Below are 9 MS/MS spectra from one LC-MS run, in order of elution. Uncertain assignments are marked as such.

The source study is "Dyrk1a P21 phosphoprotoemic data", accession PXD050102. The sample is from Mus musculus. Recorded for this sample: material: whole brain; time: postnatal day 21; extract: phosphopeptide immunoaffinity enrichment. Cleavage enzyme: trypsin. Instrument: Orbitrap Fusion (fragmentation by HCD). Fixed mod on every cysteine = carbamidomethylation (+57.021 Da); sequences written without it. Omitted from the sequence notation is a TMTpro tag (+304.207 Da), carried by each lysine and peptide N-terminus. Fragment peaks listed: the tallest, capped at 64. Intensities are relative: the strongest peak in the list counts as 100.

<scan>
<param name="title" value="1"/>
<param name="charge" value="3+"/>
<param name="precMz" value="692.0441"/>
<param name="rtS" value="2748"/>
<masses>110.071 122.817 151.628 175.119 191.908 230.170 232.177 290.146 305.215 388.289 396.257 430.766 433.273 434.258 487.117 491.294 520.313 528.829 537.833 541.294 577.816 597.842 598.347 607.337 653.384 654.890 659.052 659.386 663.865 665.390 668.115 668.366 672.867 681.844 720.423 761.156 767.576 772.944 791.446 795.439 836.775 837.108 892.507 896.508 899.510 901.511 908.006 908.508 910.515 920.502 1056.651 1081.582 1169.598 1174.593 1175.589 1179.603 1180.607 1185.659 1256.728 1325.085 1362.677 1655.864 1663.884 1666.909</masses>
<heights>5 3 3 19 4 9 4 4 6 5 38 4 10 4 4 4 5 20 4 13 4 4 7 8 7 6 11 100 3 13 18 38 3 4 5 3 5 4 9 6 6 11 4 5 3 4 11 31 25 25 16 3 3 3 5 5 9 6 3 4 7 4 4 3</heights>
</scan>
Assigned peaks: 659.386 (precursor-98^3); 396.257 (y4^2); 920.502 (b6); 528.829 (y7-98^2); 175.119 (y1); 1056.651 (y7-98); 433.273 (b1); 607.337 (b3); 305.215 (tag ion); 720.423 (b4); 577.816 (y7^2); 430.766 (y5-98^2); 901.511 (b12-98^2); 892.507 (a6); 1256.728 (y9-98)
Candidate peptides: {"QSSLAEPVS[Phospho]PSKR": "almost certain, 98%"}
PTMs: phosphorylation on S9 | Chemical formula: C74[13C]14H151N20[15N]4O30P | Observed mass: 2073.110 Da

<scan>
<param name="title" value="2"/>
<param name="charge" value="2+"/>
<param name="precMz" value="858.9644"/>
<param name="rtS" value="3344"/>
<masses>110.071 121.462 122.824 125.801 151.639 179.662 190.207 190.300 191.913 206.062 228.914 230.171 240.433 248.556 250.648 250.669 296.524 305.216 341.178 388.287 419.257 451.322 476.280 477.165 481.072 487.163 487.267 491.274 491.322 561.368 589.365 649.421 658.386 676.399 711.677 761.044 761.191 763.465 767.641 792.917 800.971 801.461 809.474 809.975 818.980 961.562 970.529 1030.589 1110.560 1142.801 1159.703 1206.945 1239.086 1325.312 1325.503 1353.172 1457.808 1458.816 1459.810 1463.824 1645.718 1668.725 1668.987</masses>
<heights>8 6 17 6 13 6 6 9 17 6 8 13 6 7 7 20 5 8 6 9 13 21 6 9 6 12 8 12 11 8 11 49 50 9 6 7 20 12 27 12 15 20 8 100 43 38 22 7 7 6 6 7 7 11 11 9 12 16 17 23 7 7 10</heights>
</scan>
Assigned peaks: 809.975 (precursor-98^2); 658.386 (b4-98); 649.421 (y3); 961.562 (y6); 970.529 (b7-98); 451.322 (y1); 419.257 (b1); 763.465 (y4); 589.365 (b3); 561.368 (a3); 305.216 (tag ion); 1110.560 (y7-18); 1030.589 (y7-98); 476.280 (b2)
Candidate peptides: {"NGIS[Phospho]PTNPTK": "almost certain, 99%"}
PTMs: phosphorylation on S4 | Chemical formula: C59[13C]14H124N15[15N]4O25P | Observed mass: 1715.914 Da

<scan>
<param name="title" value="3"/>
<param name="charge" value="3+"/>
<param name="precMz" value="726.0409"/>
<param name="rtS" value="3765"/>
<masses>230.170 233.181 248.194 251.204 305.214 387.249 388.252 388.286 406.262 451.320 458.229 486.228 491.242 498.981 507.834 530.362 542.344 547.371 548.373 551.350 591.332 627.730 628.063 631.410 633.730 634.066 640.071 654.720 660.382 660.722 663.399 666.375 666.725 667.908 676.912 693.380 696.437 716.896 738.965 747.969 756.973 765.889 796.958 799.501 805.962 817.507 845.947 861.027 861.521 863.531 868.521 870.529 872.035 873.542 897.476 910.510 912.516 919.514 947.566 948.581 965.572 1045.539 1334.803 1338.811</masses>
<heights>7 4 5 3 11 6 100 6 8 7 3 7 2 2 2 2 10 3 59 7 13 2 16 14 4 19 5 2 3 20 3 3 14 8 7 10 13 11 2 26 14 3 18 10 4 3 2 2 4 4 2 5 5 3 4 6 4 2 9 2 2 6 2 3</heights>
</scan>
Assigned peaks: 548.373 (y2); 305.214 (tag ion); 799.501 (y5); 693.380 (precursor-98^3); 406.262 (b1); 451.320 (y1); 530.362 (y2-18)
Candidate peptides: {"TPNNPGNPS[Phospho]NPGPPK": "less likely, 30%", "T[Phospho]PNNPGNPSNPGPPK": "less likely, 10%", "something unlisted": "about even, 60%"}
Positional isomers that this scan does not fully resolve.
Observed mass: 2175.101 Da

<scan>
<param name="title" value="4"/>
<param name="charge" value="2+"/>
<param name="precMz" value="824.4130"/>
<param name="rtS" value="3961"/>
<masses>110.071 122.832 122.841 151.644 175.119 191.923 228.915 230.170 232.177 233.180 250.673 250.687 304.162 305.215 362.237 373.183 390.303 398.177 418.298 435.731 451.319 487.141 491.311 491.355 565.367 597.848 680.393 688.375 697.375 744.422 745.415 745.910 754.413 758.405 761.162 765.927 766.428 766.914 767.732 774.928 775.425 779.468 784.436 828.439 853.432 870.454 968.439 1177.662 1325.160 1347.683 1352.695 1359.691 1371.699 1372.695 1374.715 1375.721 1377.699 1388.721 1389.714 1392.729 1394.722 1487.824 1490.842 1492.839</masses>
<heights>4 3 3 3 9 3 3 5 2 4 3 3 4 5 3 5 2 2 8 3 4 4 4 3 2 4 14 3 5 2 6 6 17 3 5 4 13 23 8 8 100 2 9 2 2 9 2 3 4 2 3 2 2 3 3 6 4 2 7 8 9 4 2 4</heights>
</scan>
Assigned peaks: 775.425 (precursor-98^2); 680.393 (b3); 175.119 (y1); 870.454 (y8-98); 418.298 (b1); 1375.721 (b10-98); 305.215 (tag ion); 373.183 (y3-98); 304.162 (y2); 1177.662 (b8); 435.731 (y8-98^2); 779.468 (b4); 565.367 (b2); 390.303 (a1); 968.439 (y8)
Candidate peptides: {"LFDVGGQRS[Phospho]ER": "almost certain, 99%"}
PTMs: phosphorylation on S9 | Chemical formula: C61[13C]7H112N19[15N]2O24P | Observed mass: 1646.811 Da

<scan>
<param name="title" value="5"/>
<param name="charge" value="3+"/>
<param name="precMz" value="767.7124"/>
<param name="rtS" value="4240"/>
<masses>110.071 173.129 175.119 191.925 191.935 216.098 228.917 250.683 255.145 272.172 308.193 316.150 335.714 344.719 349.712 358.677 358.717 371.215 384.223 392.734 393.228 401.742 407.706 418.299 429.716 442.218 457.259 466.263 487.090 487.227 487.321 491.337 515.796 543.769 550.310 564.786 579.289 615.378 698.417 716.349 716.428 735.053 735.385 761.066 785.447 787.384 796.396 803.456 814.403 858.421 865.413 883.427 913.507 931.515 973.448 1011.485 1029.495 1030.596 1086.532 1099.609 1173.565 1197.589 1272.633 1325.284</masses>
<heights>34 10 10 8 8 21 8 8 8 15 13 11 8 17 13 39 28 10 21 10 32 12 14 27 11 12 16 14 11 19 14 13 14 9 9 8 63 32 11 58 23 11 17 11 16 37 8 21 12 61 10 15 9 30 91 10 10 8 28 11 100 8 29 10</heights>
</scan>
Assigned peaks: 1173.565 (y11); 973.448 (y9); 579.289 (y5); 858.421 (y8); 716.349 (y6); 358.677 (y6^2); 787.384 (y7); 110.071 (H immonium); 615.378 (b3-98); 931.515 (b6-98); 1272.633 (y12); 1086.532 (y10); 418.299 (b1); 716.428 (b4-98); 216.098 (int(SQ)); 803.456 (b5-98); 487.227 (y9^2); 735.385 (precursor-98^3 M+1); 883.427 (b5-18); 272.172 (y2); 487.321 (b2-98); 814.403 (b4); 316.150 (int(SID)); 429.716 (y8^2); 735.053 (precursor-98^3); 1029.495 (b6); 175.119 (y1); 1011.485 (b6-18); 543.769 (y10^2); 796.396 (b4-18); 1197.589 (b8-18); 255.145 (y2-17)
Candidate peptides: {"IS[Phospho]QTSQVSIDAAHGYSPR": "almost certain, 99%"}
PTMs: phosphorylation on S2 | Chemical formula: C89[13C]7H155N26[15N]2O35P | Observed mass: 2300.115 Da

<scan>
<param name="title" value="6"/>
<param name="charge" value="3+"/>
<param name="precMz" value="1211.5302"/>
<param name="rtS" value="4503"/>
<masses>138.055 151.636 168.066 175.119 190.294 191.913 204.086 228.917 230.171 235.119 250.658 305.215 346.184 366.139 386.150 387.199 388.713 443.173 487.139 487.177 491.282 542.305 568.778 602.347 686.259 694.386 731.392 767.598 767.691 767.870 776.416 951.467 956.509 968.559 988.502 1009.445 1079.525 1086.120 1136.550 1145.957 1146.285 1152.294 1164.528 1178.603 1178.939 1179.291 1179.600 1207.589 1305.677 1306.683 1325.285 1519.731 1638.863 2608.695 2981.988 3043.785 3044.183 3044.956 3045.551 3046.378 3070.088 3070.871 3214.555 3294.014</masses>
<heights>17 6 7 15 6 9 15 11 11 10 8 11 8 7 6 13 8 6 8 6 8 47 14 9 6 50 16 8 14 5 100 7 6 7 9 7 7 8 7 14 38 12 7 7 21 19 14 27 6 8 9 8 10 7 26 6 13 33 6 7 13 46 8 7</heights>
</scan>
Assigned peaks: 776.416 (y8); 694.386 (b4); 542.305 (y6); 1207.589 (b9); 175.119 (y1); 305.215 (tag ion); 988.502 (y10); 346.184 (y4); 388.713 (y8^2); 1519.731 (b13); 1079.525 (b7); 1136.550 (b8); 951.467 (b6); 443.173 (int(GQPC)); 386.150 (int(QPC))
Candidate peptides: {"FGGQPCQGAPGSAPCGQAGDSWS[Phospho]PDPHPVGGGR": "more likely than not, 65%", "FGGQPCQGAPGSAPCGQAGDS[Phospho]WSPDPHPVGGGR": "less likely, 20%", "something unlisted": "less likely, 15%"}
Positional isomers that this scan does not fully resolve.
Observed mass: 3631.569 Da

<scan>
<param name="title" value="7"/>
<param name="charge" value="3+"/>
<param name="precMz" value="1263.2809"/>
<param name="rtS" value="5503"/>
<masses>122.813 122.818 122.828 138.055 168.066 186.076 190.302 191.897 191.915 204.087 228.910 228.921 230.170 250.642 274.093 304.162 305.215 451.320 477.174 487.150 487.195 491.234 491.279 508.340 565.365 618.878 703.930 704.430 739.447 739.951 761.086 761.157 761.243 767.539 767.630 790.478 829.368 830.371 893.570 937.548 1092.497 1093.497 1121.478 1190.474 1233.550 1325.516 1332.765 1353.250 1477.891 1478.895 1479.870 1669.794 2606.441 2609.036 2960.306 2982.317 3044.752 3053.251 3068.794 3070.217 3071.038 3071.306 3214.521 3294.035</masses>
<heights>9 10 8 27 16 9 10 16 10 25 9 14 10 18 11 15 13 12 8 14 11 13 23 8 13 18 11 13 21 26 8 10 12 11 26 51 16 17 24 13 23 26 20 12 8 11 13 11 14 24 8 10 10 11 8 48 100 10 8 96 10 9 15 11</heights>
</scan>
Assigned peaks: 1093.497 (y10-98 M+1); 739.951 (b9^2 M+1); 1478.895 (b9 M+1); 1092.497 (y10-98); 739.447 (b9^2); 618.878 (b6^2); 830.371 (y7 M+1); 829.368 (y7); 304.162 (y2); 1477.891 (b9); 704.430 (b8^2 M+1); 305.215 (tag ion); 1190.474 (y10); 703.930 (b8^2)
Candidate peptides: {"DKVGLDLGAPPSGTTSYSQDPPS[Phospho]PSPEDER": "about even, 60%", "something unlisted": "about even, 40%"}
Observed mass: 3786.821 Da

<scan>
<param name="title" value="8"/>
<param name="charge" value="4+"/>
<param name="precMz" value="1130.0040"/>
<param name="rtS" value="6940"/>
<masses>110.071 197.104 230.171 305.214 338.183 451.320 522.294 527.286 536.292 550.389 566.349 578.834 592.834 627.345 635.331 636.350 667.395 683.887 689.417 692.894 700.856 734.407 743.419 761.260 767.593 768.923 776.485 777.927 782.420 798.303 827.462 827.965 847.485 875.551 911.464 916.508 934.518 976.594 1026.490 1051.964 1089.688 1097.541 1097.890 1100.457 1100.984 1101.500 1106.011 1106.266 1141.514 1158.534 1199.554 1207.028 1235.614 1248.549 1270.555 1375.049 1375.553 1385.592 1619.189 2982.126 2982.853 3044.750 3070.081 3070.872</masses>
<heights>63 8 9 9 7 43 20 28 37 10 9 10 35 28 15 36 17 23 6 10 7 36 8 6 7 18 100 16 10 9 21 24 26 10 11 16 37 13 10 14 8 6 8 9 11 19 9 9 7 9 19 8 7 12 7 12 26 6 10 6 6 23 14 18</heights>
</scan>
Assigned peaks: 110.071 (H immonium); 451.320 (y1); 536.292 (b7^2); 934.518 (b6); 734.407 (b4); 636.350 (b9^2); 592.834 (b8^2); 527.286 (b7-18^2); 627.345 (b9-18^2); 847.485 (b5); 1375.553 (y24-17^2 M+1); 827.965 (b13-98^2 M+1); 683.887 (b10-18^2); 827.462 (b13-98^2); 667.395 (y3); 916.508 (b6-18); 777.927 (b12-98^2); 635.331 (b3); 1375.049 (y24-17^2); 911.464 (y5); 782.420 (y4); 1026.490 (y6); 692.894 (b10^2); 305.214 (tag ion); 566.349 (y2); 743.419 (b11^2); 1270.555 (y8); 1141.514 (y7); 338.183 (int(LSH)); 1385.592 (y9)
Candidate peptides: {"SENVLSHLSLTS[Phospho]VPNGFHEDGPGGSGGDDEDDEDTDK": "more likely than not, 80%", "SENVLSHLS[Phospho]LTSVPNGFHEDGPGGSGGDDEDDEDTDK": "less likely, 15%"}
Positional isomers that this scan does not fully resolve.
Observed mass: 4515.987 Da

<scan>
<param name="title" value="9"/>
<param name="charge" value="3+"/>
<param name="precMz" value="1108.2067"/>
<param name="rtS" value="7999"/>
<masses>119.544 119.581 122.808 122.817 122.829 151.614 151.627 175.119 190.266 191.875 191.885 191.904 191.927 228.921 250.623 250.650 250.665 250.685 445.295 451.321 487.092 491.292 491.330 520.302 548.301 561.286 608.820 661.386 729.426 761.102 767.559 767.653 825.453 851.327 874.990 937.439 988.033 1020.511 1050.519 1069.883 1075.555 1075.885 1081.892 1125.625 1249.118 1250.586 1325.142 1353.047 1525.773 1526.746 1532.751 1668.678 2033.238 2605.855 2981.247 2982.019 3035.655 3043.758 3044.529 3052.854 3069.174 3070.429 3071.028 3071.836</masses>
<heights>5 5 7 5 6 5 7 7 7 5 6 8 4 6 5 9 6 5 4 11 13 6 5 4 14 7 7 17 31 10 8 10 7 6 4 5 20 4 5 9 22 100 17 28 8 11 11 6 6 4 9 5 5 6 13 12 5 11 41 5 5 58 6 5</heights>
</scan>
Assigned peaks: 729.426 (y7); 1125.625 (y11); 1075.555 (precursor-98^3); 988.033 (y19^2); 1250.586 (b9-98); 1249.118 (y23-18^2); 825.453 (y16^2); 175.119 (y1); 1525.773 (b27-98^2); 937.439 (b6); 1050.519 (b17-98^2); 874.990 (y17^2)
Candidate peptides: {"GSMNNEMLS[Phospho]PEVGPVRDPLADGVEVLGR": "highly likely, 90%"}
PTMs: phosphorylation on S9 | Chemical formula: C131[13C]7H230N37[15N]2O49PS2 | Observed mass: 3321.598 Da